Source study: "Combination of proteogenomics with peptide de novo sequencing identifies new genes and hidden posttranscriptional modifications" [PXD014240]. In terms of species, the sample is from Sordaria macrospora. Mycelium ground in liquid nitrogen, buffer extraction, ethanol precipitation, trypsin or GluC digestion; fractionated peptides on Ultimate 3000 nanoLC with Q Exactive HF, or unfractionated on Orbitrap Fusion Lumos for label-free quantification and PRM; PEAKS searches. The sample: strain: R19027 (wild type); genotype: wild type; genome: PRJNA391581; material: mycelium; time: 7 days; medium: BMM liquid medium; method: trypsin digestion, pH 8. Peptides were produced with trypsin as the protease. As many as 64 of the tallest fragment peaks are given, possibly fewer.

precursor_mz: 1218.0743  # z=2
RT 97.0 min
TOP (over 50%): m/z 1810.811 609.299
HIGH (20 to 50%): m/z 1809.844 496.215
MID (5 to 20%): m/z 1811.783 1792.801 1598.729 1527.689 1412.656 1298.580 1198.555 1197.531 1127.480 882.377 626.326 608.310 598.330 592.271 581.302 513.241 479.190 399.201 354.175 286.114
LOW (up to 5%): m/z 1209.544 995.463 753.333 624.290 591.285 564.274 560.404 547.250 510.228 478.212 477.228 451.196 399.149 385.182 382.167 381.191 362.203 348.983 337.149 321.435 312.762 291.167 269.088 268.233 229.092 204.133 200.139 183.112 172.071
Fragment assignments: 609.299 b6-17, 496.215 b5-17, 1809.844 y17, 1298.580 y12, 608.310 b6-18, 882.377 y8, 286.114 GNN internal, 1197.531 y11, 626.326 b6, 1792.801 y17-17, 598.330 a6, 399.201 b4, 513.241 b5, 362.203 y4, 399.149 PDAD internal, 753.333 y7, 200.139 a2, 291.167 y3, 995.463 y9, 624.290 y6, 382.167 b4-17, 1209.544 parent-17(2+), 385.182 VGNN internal, 477.228 y5, 381.191 b4-18, 204.133 y2, 229.092 NN internal, 172.071 GN internal
Putative IDs: {"QVGNNIPDADITAMIEEFDASGK": 0.99}
Chemical formula: C103H163N27O39S
Theoretical neutral mass: 2434.1322 Da
Explained intensity: 55%
Cleavages seen: 13 of 22
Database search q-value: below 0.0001
Species: Sordaria macrospora
Stretches of unproven order: Q1-N4, P7-I11, A13-M14, G22-K23